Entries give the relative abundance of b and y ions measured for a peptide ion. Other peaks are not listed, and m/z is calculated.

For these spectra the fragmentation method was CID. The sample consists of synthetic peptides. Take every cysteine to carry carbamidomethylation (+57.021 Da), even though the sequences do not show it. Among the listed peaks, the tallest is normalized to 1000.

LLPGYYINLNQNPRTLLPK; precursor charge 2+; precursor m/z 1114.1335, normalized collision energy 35
[324.2282, 1] b3
[357.2496, 56] y3
[381.2496, 2] b4
[470.3337, 29] y4
[544.3130, 45] b5
[571.3813, 53] y5
[647.3855, 10] y11 2+
[704.4070, 31] y12 2+
[707.3763, 249] b6
[727.4825, 82] y6
[760.9490, 85] y13 2+
[820.4603, 161] b7
[824.5353, 978] y7
[828.9465, 14] b14 2+
[842.4807, 163] y14 2+
[879.4703, 1000] b15 2+
[924.0123, 168] y15 2+
[934.5033, 112] b8
[936.0123, 298] b16 2+
[938.5782, 510] y8
[952.5231, 56] y16 2+
[1041.0807, 85] b18 2+
[1047.5874, 194] b9
[1057.5914, 166] y18 2+
[1066.6367, 228] y9
[1161.6302, 89] b10
[1180.6797, 683] y10
[1289.6888, 145] b11
[1293.7638, 287] y11
[1403.7318, 213] b12
[1407.8066, 945] y12
[1500.7845, 18] b13
[1520.8907, 425] y13
[1656.8856, 55] b14
[1683.9541, 270] y14
[1757.9333, 462] b15
[1847.0173, 36] y15
[1871.0173, 198] b16
[1904.0388, 58] y16
[1984.1014, 780] b17

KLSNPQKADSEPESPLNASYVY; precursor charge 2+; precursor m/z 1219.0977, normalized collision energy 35
[443.2613, 26] b4
[444.2129, 4] y3
[531.2449, 12] y4
[540.3140, 23] b5
[602.2820, 5] y5
[648.3331, 6] b12 2+
[668.3726, 48] b6
[712.8544, 4] b13 2+
[716.3250, 31] y6
[756.3704, 87] b14 2+
[796.4676, 129] b7
[804.8969, 6] b15 2+
[829.4091, 6] y7
[861.4388, 24] b16 2+
[867.5047, 69] b8
[885.4150, 9] y16 2+
[918.4603, 75] b17 2+
[926.4618, 151] y8
[949.4443, 13] y17 2+
[953.9789, 187] b18 2+
[982.5316, 386] b9
[997.4949, 139] b19 2+
[997.9707, 139] y18 2+
[1013.4938, 100] y9
[1054.9922, 12] y19 2+
[1069.5636, 228] b10
[1079.0266, 344] b20 2+
[1098.5082, 13] y20 2+
[1128.5608, 1000] b21 2+
[1142.5364, 8] y10
[1155.0503, 29] y21 2+
[1198.6062, 764] b11
[1239.5892, 364] y11
[1295.6591, 21] b12
[1368.6318, 25] y12
[1424.7015, 251] b13
[1455.6638, 109] y13
[1511.7336, 296] b14
[1570.6908, 16] y14
[1608.7864, 10] b15
[1641.7279, 26] y15
[1721.8705, 91] b16
[1769.8229, 33] y16
[1835.9133, 36] b17
[1897.8815, 7] y17
[1906.9504, 15] b18
[1993.9825, 9] b19
[1994.9342, 79] y18

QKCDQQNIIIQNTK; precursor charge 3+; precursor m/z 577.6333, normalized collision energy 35
[209.0994, 2] b3 2+
[245.6346, 4] y4 2+
[248.1605, 8] y2
[257.1608, 12] b2
[266.6129, 1] b4 2+
[302.1767, 24] y5 2+
[330.6421, 6] b5 2+
[358.7187, 56] y6 2+
[362.2034, 35] y3
[394.6714, 27] b6 2+
[415.2607, 14] y7 2+
[417.1915, 12] b3
[451.6929, 85] b7 2+
[472.2822, 27] y8 2+
[490.2620, 211] y4
[508.2349, 460] b8 2+
[532.2184, 29] b4
[536.3115, 25] y9 2+
[564.7770, 217] b9 2+
[600.3408, 43] y10 2+
[603.3461, 514] y5
[621.3190, 38] b10 2+
[660.2770, 20] b5
[685.3483, 23] b11 2+
[716.4301, 1000] y6
[737.8696, 37] y12 2+
[742.3698, 33] b12 2+
[788.3356, 21] b6
[801.9171, 10] y13 2+
[829.5142, 81] y7
[902.3785, 15] b7
[943.5571, 49] y8
[1015.4626, 17] b8
[1071.6157, 3] y9
[1128.5466, 3] b9
[1241.6307, 1] b10

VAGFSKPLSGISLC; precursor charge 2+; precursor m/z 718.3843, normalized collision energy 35
[228.1343, 15] b3
[292.1326, 166] y2
[344.1949, 14] b7 2+
[375.2027, 55] b4
[379.1646, 334] y3
[444.2529, 54] b9 2+
[462.2347, 58] b5
[487.7706, 4] y9 2+
[492.2487, 39] y4
[529.3057, 48] b11 2+
[531.2866, 12] y10 2+
[549.2701, 108] y5
[572.8217, 157] b12 2+
[590.3297, 324] b6
[604.8208, 49] y11 2+
[629.3637, 101] b13 2+
[633.3315, 343] y12 2+
[636.3021, 220] y6
[668.8501, 103] y13 2+
[687.3824, 106] b7
[749.3862, 35] y7
[800.4665, 265] b8
[846.4390, 504] y8
[887.4985, 237] b9
[944.5200, 58] b10
[974.5339, 205] y9
[1057.6040, 1000] b11
[1061.5659, 258] y10
[1144.6361, 361] b12
[1208.6344, 27] y11
[1257.7201, 610] b13
[1265.6559, 61] y12
[1336.6930, 3] y13